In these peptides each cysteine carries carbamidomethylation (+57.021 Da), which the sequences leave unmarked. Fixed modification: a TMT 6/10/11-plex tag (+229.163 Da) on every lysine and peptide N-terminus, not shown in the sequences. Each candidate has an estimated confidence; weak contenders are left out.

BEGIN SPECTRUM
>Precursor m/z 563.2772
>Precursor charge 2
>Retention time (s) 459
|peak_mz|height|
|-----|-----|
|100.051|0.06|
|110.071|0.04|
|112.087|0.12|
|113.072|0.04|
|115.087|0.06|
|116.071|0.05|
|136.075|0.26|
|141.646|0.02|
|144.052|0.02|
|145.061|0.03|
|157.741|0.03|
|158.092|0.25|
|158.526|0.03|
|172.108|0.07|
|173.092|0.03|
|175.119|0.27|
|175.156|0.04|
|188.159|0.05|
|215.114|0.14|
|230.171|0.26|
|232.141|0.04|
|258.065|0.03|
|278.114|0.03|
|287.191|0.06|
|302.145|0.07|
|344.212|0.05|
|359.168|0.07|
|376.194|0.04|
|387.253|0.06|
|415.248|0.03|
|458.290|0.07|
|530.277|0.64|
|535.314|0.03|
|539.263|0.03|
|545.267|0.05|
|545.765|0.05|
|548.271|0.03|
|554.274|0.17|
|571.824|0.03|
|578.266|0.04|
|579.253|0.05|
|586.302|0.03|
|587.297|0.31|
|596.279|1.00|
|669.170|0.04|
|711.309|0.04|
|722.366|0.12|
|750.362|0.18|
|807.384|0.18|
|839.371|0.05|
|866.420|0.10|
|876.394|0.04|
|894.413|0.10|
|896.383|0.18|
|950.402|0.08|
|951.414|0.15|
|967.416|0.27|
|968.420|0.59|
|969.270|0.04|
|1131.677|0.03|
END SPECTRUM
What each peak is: Imm-R-NH3 112.09, Imm-Y 136.08, internal GS 145.06, y1-NH3 158.09, y1 175.12, y2-NH3 215.11, intact tag 230.17, y2 232.14, internal GYG 278.11, b1 287.19, y3-NH3 302.15, b2 344.21, y4-NH3 359.17, y4 376.19, a3 387.25, b3 415.25, b4 530.28, parent-H2O(2+) 554.27, y6-H2O 578.27, y6-NH3 579.25, b5 587.30, y6 596.28, y7 711.31, a6 722.37, b6 750.36, b7 807.38, y9 839.37, a8 866.42, b8 894.41
Interpretation: GGADGYGSGR
Probability correct: 0.99
Molecular formula: C43[13C]4H73N14[15N]O17
Calculated mass: 1124.5413 Da
Matched intensity: 68%
Cleavages seen: 9 of 9
Organism: Gallus gallus
Measured neutral mass: 1124.540 Da

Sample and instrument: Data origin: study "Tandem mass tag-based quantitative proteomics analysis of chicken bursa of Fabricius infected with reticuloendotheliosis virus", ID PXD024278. Sample species: Gallus gallus. Experimental condition: strain: specific-pathogen-free chicken; material: bursa of Fabricius; fraction: 8. Digest: trypsin. Fragmentation: HCD; instrument: Q Exactive Plus.